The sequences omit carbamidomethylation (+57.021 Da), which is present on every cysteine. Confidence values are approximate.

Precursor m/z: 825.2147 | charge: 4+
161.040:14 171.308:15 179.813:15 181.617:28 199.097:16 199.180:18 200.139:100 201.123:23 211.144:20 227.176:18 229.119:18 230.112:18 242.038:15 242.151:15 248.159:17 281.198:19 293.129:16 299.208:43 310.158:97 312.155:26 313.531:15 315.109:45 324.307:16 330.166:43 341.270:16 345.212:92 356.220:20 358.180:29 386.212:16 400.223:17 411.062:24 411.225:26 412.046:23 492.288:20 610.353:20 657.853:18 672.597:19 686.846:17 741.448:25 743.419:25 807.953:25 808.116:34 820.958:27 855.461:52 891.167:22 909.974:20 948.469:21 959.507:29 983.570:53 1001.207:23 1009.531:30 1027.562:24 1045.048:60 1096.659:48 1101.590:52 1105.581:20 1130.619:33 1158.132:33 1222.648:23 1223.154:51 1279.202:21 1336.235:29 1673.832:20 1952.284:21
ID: AKVETVILELIATVKQTNSEFKFSYLPTK - 0.90
PTMs: none; Precursor mass error: +0.8 ppm; Bond coverage: 13 of 28; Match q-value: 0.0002; Protein: Uncharacterized protein, isoform H (Dmel\CG7518, Q9VG05); Taxon: Drosophila melanogaster; Order not shown by the fragments: A1-K2, E4-I7, T13-E20, F23-L26, T28-K29
Identified fragments:
161.040 14 ?
171.308 15 ?
179.813 15 ?
181.617 28 ?
199.097 16 ?
199.180 18 internal-IL-CO
200.139 100 b2
201.123 23 internal-TV
211.144 20 internal-LP
227.176 18 internal-IL
229.119 18 internal-VE
230.112 18 internal-QT
242.038 15 ?
242.151 15 ?
248.159 17 y2
281.198 19 b3-H2O
293.129 16 ?
299.208 43 b3
310.158 97 ?
312.155 26 internal-VET-H2O
313.531 15 ?
315.109 45 ?
324.307 16 ?
330.166 43 internal-VET
341.270 16 ?
345.212 92 y3
356.220 20 ?
358.180 29 ?
386.212 16 ?
400.223 17 ?
411.062 24 ?
411.225 26 b4-NH3
412.046 23 ?
492.288 20 b9++
610.353 20 b6-H2O
657.853 18 ?
672.597 19 ?
686.846 17 ?
741.448 25 b7
743.419 25 ?
807.953 25 ?
808.116 34 ?
820.958 27 precursor-NH3++++
855.461 52 y7
891.167 22 ?
909.974 20 ?
948.469 21 ?
959.507 29 ?
983.570 53 b9
1001.207 23 ?
1009.531 30 y17++
1027.562 24 ?
1045.048 60 y18++
1096.659 48 b10
1101.590 52 y19++
1105.581 20 ?
1130.619 33 y9
1158.132 33 b21++
1222.648 23 y21++
1223.154 51 y21++ iso1
1279.202 21 y22++
1336.235 29 ?
1673.832 20 ?
1952.284 21 ?

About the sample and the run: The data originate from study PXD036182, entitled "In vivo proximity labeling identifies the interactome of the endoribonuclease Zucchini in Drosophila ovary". This one is from Drosophila melanogaster. TurboID proximity labeling in Drosophila ovaries was used to map the proximal proteome of the piRNA biogenesis endoribonuclease Zucchini (Zuc). Biotinylated peptides from ovaries expressing Zuc-TurboID were compared with a control TurboID construct, here a nuclear export signal (NES) TurboID. Sample details: material: ovary; extract: streptavidin-enriched biotinylated peptides. Digestion protease: trypsin. Fragmentation by HCD; spectra measured on Orbitrap Eclipse.